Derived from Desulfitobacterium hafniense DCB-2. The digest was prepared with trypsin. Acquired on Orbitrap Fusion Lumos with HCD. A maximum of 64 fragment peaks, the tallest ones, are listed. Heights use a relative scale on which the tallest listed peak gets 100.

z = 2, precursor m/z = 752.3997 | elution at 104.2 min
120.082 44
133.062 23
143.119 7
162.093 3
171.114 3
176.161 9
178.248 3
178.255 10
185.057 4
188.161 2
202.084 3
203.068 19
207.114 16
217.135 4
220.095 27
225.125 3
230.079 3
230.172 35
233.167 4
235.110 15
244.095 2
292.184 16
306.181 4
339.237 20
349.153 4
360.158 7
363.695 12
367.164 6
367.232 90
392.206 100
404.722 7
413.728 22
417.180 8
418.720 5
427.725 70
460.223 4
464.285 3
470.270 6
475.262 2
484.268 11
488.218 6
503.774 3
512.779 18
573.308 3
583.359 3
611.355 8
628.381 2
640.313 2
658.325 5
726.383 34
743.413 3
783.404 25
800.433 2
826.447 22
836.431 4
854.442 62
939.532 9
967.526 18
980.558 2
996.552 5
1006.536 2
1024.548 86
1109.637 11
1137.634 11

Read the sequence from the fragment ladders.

Given a precursor m/z of 752.3997 and a charge of 2+, the neutral mass equals 1502.785 Da.

y-ion series, C-terminus onward, starting at 19.018 (water plus a proton):
y1 133.062: +114.044 = N
y2 220.095: +87.033 = S
y3 367.164: +147.069 = F
The whole peptide (MH+) lies 1136.63 above the last y ion, matching a gap, left open

Beginning at a proton (1.007), read the b ions from the N-terminus:
b1 367.232: +366.225 = H with the terminal +229.16
b2 464.285: +97.053 = P
b3 611.355: +147.070 = F
b4 726.383: +115.028 = D
b5 783.404: +57.021 = G
b6 854.442: +71.038 = A
b7 967.526: +113.084 = L/I
b8 1024.548: +57.022 = G
b9 1137.634: +113.086 = L/I
Interval from the last b ion to the full peptide (MH+ less H2O): 348.15 = a gap, left open

The peptide assignment is (+229.16)-HPFDGALGIFSN, for which the calculated mass is 1502.772 Da. The steps do not tell L from I, so the letters chosen there are not shown by the ladders.

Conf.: almost certain, 99%
Peak annotations: b1 (367.23) | b8 (1024.55) | b6++ (427.73) | b6 (854.44) | imm(F) (120.08) | whole tag (230.17) | b4 (726.38) | y2 (220.10) | b5 (783.40) | y1 (133.06) | a6 (826.45) | a1 (339.24) | y2-NH3 (203.07) | b8++ (512.78) | b7 (967.53) | internal-FS-CO (207.11) | internal-FS (235.11) | b9 (1137.63) | a9 (1109.64) | b7++ (484.27) | a7 (939.53) | b3 (611.36) | internal-PFDG (417.18) | internal-LG-CO (143.12) | internal-PFD (360.16) | y3 (367.16) | internal-PFDGA (488.22) | b6-H2O++ (418.72) | a8 (996.55) | y3-H2O (349.15) | b6-H2O (836.43) | y2-H2O (202.08) | b2 (464.29) | b8-H2O++ (503.77) | a3 (583.36) | internal-LG (171.11) | b8-H2O (1006.54) | b7-H2O++ (475.26) | internal-DGA (244.10)